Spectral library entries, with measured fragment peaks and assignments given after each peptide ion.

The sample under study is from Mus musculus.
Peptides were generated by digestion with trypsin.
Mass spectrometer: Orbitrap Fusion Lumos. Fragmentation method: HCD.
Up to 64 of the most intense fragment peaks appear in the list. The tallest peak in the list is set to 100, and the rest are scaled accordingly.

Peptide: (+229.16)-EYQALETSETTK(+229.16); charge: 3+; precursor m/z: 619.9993
120.081[2]
136.075[4] [imm. Y]
145.097[3]
157.133[3]
171.076[4] [internal-TS-H2O]
175.119[3]
178.199[6]
178.205[11]
185.092[2]
189.087[4] [internal-TS]
195.076[3]
199.071[2] [internal-SE-H2O]
213.087[4]
217.082[4] [internal-SE]
230.170[20] [cleaved tag]
243.133[4] [internal-LE]
254.113[2]
300.119[4]
325.671[10]
336.199[2]
359.213[9] [b1]
361.190[8]
376.275[39] [y1]
417.731[3]
473.255[4]
477.323[37] [y2]
494.282[4] [a2]
499.299[3]
522.276[13] [b2]
539.302[10]
542.349[4]
559.286[3]
577.352[3]
578.371[43] [y3]
622.339[5] [a3]
650.334[57] [b3]
671.390[2]
672.413[3]
689.403[8] [y4-H2O]
693.338[3]
693.376[9] [a4]
704.345[4] [b4-NH3]
707.413[17] [y4]
720.368[2]
721.371[100] [b4]
774.419[3]
776.435[5] [y5-H2O]
794.387[5]
794.445[18] [y5]
806.460[4] [a5]
817.428[2] [b5-NH3]
822.383[15]
834.455[34] [b5]
852.408[2]
877.482[3] [y6-H2O]
895.492[11] [y6]
935.503[3] [a6]
963.497[24] [b6]
988.513[3]
1006.525[4] [y7-H2O]
1024.534[5] [y7]
1046.534[4] [b7-H2O]
1064.544[3] [b7]
1121.527[2]
Est. probability: 99%

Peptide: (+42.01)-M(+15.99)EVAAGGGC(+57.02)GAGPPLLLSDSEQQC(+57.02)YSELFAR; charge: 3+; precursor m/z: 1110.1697
138.055[2]
138.494[2]
150.203[2]
155.669[2]
161.578[2]
175.118[5] [y1]
178.197[11]
178.204[100]
183.113[5] [internal-LS-H2O]
183.149[3]
186.889[2]
190.053[20] [b1]
191.810[2]
196.650[2]
201.123[6] [internal-LS]
226.118[4] [internal-AGP]
227.157[3]
229.119[3] [internal-EV]
230.170[8]
246.155[6] [y2]
252.134[4] [internal-GPP]
284.124[3]
284.370[3]
288.659[2]
288.810[3]
292.225[3]
300.156[4] [internal-EVA]
308.197[4] [internal-PPL]
312.155[2]
319.096[19] [b2]
329.648[3]
354.833[3]
376.276[3]
390.169[6] [a3]
393.224[7] [y3]
418.164[18] [b3]
421.280[5] [internal-PPLL]
473.328[8]
483.565[3]
489.202[14] [b4]
506.309[4] [y4]
534.365[3] [internal-PPLLL]
536.289[3]
560.239[4] [b5]
604.142[3]
667.280[3]
690.753[3]
722.382[6] [y6]
786.455[6]
975.968[3]
1026.402[3]
1045.477[10] [y8]
1127.050[7] [y19++]
1173.532[6] [y9]
1192.531[4]
1284.578[4] [y10-NH3]
1301.598[6] [y10]
1330.424[3]
1430.640[5] [y11]
1517.669[12] [y12]
1632.693[4] [y13]
1719.723[17] [y14]
1832.809[10] [y15]
1952.017[3]
Est. probability: 99%

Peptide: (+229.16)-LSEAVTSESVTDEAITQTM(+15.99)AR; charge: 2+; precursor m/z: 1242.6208
134.513[3]
175.119[7] [y1]
178.202[19]
230.170[24] [cleaved tag]
246.156[4] [y2]
303.178[18]
315.259[10] [a1]
329.194[2] [y3-CH4SO]
343.254[14] [b1]
387.199[4]
402.292[2] [a2]
412.194[3]
430.286[11] [b2]
531.334[8] [a3]
541.318[2] [b3-H2O]
558.296[3] [y5-CH4SO]
559.329[37] [b3]
602.371[8] [a4]
630.366[40] [b4]
659.347[5] [y6-CH4SO]
701.358[10]
701.440[7] [a5]
729.434[27] [b5]
772.431[2] [y7-CH4SO]
802.406[2]
812.470[3] [b6-H2O]
830.482[16] [b6]
843.468[12] [y8-CH4SO]
899.503[6] [b7-H2O]
917.514[7] [b7]
972.510[34] [y9-CH4SO]
1018.563[2] [a8]
1028.545[5] [b8-H2O]
1036.507[5] [y9]
1046.556[13] [b8]
1087.539[6] [y10-CH4SO]
1115.578[5] [b9-H2O]
1133.588[10] [b9]
1188.596[17]
1195.618[2]
1201.616[16]
1204.661[3] [a10]
1210.620[100] [prec-CH4SO++]
1214.645[7] [b10-H2O]
1232.655[5] [b10]
1235.107[3]
1252.583[2] [y11]
1287.651[6] [y12-CH4SO]
1333.704[5] [b11]
1356.672[2]
1374.684[16] [y13-CH4SO]
1448.731[13] [b12]
1485.709[2]
1503.728[7] [y14-CH4SO]
1577.772[7] [b13]
1590.758[18] [y15-CH4SO]
1647.782[4]
1648.807[9] [b14]
1673.793[3]
1691.805[26] [y16-CH4SO]
1761.892[4] [b15]
1790.874[10] [y17-CH4SO]
1861.911[9] [y18-CH4SO]
1990.955[4] [y19-CH4SO]
Est. probability: 99%

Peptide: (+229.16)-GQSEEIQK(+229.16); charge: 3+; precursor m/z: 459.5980
153.066[1]
178.203[4]
188.160[1]
194.131[2]
197.128[9]
199.071[5] [internal-SE-H2O]
215.139[3]
217.082[2] [internal-SE]
220.129[3]
225.123[1]
230.170[28] [cleaved tag]
234.126[4]
237.647[2]
241.082[7] [internal-EE-H2O]
242.639[3]
243.665[12]
244.157[10] [y2-NH3++]
259.093[2] [internal-EE]
259.197[2] [a1]
287.192[14] [b1]
298.648[2]
304.218[5]
307.161[3]
310.103[1]
313.244[1]
330.270[1]
331.254[2]
359.249[2] [y1-NH3]
376.276[77] [y1]
387.255[14] [a2]
415.205[3]
415.250[40] [b2]
415.455[2]
457.261[3]
467.245[5]
472.272[1]
474.287[17] [a3]
484.272[20] [b3-H2O]
485.256[5] [b3-NH3]
486.324[11] [y2-H2O]
487.308[47] [y2-NH3]
502.282[43] [b3]
503.332[1]
504.334[100] [y2]
513.255[1]
582.382[2]
585.319[2]
601.315[1]
603.330[37] [a4]
613.314[6] [b4-H2O]
617.418[20] [y3]
631.325[87] [b4]
714.362[4]
716.378[2]
728.451[4] [y4-H2O]
729.440[1] [y4-NH3]
732.372[56] [a5]
742.356[5] [b5-H2O]
746.461[6] [y4]
760.367[97] [b5]
809.435[2]
827.446[2]
845.456[3] [a6]
873.450[3] [b6]
Est. probability: 99%